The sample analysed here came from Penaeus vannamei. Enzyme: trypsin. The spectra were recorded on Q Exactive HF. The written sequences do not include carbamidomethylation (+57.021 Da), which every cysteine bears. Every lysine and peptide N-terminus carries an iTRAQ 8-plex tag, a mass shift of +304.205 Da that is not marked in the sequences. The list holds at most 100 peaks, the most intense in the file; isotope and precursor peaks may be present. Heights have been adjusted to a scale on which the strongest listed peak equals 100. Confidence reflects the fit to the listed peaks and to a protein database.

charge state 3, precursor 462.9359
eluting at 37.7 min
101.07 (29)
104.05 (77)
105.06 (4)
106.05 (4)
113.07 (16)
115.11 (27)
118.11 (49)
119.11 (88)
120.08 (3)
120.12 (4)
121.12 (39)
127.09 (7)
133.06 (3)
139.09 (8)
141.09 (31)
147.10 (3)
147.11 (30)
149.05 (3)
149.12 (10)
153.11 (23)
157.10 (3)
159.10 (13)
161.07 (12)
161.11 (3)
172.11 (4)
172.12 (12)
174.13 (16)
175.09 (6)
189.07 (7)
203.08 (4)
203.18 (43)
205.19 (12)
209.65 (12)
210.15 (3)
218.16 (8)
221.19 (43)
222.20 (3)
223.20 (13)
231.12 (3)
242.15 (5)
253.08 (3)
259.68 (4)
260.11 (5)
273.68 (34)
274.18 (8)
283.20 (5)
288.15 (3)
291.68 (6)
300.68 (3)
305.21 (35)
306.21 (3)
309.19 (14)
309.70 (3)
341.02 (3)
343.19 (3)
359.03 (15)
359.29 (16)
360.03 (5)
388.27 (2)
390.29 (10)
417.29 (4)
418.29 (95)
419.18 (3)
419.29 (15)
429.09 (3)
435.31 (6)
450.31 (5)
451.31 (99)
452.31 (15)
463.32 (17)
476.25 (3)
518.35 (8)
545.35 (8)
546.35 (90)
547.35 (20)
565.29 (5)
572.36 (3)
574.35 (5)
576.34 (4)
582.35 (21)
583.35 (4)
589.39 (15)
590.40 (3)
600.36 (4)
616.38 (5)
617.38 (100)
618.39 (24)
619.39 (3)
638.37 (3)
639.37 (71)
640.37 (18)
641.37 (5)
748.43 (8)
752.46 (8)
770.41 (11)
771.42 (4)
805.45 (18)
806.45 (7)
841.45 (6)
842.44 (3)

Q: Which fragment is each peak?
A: 451.31 = y1 +K | 582.35 = y2 +M | 291.68 = y2++ | 639.37 = y3 +G | 770.41 = y4 +M | 841.45 = y5 +A | 418.29 = b1 +L | 546.35 = b2 +Q | 617.38 = b3 +A | 748.43 = b4 +M | 805.45 = b5 +G | 600.36 = b3-NH3 | 390.29 = a1 | 518.35 = a2 | 589.39 = a3 | 161.07 = internal MG-CO | 175.09 = internal AM-CO | 189.07 = internal MG | 203.08 = internal AM | 260.11 = internal AMG | 101.07 = imm. Q | 104.05 = imm. M | 115.11 = reporter ion | 118.11 = reporter ion | 119.11 = reporter ion | 120.12 = reporter ion | 121.12 = reporter ion | 105.06 = imm. M 13C | 419.29 = b1 13C | 452.31 = y1 13C | 547.35 = b2 13C | 583.35 = y2 13C | 590.40 = a3 13C | 618.39 = b3 13C | 619.39 = b3 13C2 | 640.37 = y3 13C | 641.37 = y3 13C2 | 771.42 = y4 13C | 806.45 = b5 13C

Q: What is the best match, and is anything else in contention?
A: LQAMGMK
Probability: 0.99

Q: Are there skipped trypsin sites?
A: No, none.

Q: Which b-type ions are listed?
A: b1, b2, b3, b4 and b5.